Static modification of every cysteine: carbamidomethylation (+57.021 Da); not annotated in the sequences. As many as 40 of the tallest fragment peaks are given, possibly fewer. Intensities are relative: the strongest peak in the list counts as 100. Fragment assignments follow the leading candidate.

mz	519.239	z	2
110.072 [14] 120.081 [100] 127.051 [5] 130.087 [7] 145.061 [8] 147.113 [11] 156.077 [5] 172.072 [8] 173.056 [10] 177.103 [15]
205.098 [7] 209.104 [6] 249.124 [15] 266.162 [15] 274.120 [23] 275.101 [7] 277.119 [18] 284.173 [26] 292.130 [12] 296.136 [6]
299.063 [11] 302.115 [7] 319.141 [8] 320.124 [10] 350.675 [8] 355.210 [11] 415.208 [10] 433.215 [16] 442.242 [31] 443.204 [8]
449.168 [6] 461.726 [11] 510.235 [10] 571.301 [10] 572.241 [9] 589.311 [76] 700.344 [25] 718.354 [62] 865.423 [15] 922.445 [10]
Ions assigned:
y(1)	147.113
y(2)	284.173
y(3)	355.210
y(4)	442.242
y(5)	589.311
y(6)	718.354
y(7)	865.423
y(7)^2	433.215
y(8)	922.445
y(8)^2	461.726
b(2)	173.056
b(3)	320.124
b(4)	449.168
y(1)-NH3	130.087
y(2)-H2O	266.162
y(5)-H2O	571.301
y(6)-H2O	700.344
y(6)-H2O^2	350.675
b(3)-H2O	302.115
a(2)	145.061
a(3)	292.130
p-H2O^2	510.235
internal GF-CO	177.103
internal GF	205.098
internal AH	209.104
internal FE-CO	249.124
internal FE	277.119
internal SAH	296.136
internal FSAH	443.204
imm H	110.072
imm F	120.081
Peptide matches:
* N[+0.9840]GFEFSAHK - 99%
Mods: deamidation on N1 | Explained intensity: 87% | Bonds covered: 8 of 8 | Protein match: Kelch-like protein 10 (KLHL10, Q6JEL2) | Species: Homo sapiens | Precursor neutral mass: 1036.463 Da

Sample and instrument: The sample was prepared from Homo sapiens. Note that fragmentation was by HCD.